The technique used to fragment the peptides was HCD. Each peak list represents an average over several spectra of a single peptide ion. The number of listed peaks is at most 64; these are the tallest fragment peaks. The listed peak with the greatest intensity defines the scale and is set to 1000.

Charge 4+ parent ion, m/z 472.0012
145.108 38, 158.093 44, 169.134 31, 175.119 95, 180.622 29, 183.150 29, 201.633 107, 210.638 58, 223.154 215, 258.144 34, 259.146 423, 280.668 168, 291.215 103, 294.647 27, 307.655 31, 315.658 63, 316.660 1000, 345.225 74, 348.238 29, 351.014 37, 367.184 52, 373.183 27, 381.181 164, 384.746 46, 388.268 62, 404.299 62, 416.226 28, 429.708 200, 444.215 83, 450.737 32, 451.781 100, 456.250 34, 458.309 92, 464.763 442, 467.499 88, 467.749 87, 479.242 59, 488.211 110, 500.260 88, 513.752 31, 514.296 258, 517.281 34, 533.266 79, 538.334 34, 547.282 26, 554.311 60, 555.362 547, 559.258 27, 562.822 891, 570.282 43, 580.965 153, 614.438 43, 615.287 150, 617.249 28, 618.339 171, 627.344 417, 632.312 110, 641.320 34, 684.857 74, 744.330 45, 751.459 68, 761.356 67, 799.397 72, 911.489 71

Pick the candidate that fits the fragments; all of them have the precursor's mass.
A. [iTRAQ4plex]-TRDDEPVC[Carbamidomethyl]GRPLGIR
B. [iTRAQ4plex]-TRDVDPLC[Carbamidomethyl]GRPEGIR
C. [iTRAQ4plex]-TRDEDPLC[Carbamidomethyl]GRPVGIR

A, i.e. [iTRAQ4plex]-TRDDEPVC[Carbamidomethyl]GRPLGIR. Matched ions (b and y): 24 for A, 9 for B and 14 for C.

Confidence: very strong
Matched peaks: 145.108 cleaved tag, 158.093 y1-NH3, 175.119 y1, 201.633 b2 2+, 259.146 b3 2+, 307.655 b4-H2O 2+, 316.660 b4 2+, 345.225 y3, 381.181 b5 2+, 384.746 y7 2+, 429.708 b6 2+, 444.215 b10 3+, 456.250 y8-NH3 2+, 458.309 y4, 464.763 y8 2+, 467.499 parent-H2O 4+, 467.749 parent-NH3 4+, 479.242 b7 2+, 500.260 b3-NH3, 514.296 y9 2+, 517.281 b3, 533.266 b13 3+, 538.334 y5-NH3, 547.282 y14 3+, 554.311 y10-NH3 2+, 555.362 y5, 559.258 b8 2+, 562.822 y10 2+, 570.282 PVC[Carbamidomethyl]GR internal, 615.287 b4-NH3, 618.339 y11-H2O 2+, 627.344 y11 2+, 632.312 b4, 684.857 y12 2+, 744.330 b5-NH3, 751.459 y7-NH3, 761.356 b5, 799.397 b13 2+, 911.489 y8-NH3